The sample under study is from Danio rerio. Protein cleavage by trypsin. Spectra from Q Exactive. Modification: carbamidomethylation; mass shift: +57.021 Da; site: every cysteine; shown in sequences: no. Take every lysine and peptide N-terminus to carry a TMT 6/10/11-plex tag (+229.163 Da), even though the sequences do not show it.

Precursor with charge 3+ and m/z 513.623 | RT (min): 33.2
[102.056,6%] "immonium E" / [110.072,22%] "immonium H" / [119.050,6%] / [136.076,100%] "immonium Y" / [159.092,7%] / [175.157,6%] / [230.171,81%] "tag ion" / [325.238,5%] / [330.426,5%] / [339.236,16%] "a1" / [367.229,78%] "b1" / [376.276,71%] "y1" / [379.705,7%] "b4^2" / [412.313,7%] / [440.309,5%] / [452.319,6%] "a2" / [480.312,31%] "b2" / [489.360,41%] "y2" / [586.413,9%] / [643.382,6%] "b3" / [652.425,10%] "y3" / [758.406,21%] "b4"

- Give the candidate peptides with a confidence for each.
  HLYDEYLK (firm)

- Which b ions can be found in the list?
  b1, b2, b3 and b4.

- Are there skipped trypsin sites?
  None were missed.